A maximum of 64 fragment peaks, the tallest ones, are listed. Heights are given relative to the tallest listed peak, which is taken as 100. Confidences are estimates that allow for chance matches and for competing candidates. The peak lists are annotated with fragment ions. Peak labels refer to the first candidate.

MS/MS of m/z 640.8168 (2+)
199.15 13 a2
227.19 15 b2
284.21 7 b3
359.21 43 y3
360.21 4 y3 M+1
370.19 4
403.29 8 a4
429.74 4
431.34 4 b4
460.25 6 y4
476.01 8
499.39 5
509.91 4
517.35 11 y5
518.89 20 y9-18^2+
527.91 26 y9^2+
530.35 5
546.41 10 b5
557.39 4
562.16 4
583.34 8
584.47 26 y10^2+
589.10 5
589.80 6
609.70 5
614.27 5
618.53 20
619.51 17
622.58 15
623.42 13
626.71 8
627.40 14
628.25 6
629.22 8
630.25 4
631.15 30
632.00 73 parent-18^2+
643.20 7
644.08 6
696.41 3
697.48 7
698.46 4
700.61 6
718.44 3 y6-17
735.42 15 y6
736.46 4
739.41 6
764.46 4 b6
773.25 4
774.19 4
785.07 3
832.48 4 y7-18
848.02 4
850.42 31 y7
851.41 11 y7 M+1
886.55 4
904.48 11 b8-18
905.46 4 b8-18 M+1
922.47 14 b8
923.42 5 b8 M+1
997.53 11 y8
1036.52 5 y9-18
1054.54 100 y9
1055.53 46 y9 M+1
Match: LLGFDW[Dioxidation]GTPSR, high
Modifications: dioxidation on W6 | Formula: C58H85N15O18 | Calculated monoisotopic mass: 1279.6197 Da | Error: -0.5 ppm | Intensity explained: 67% | Bonds covered: 8 of 10 | Protein: Flagellar associated protein (CHLRE_12g487700v5, A0A2K3D2B3) | Protein positions: 208-218 | Organism: Chlamydomonas reinhardtii | Measured neutral mass: 1279.619 Da | Order not fixed by the main ion series: P9-R11

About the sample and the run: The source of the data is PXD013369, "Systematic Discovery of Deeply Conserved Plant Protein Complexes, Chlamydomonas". Sampled organism(s): Chlamydomonas reinhardtii. Sample details: run type: fraction series; strain: UTEX 2337 (cell wall-less); material: whole cells; extract: nuclear extract (CelLytic PN kit); method: size exclusion fractionation (BioSep-SEC-s4000), Orbitrap Fusion; fraction: 27. The sample was digested using trypsin. Fragment tolerance: 0.5 m/z.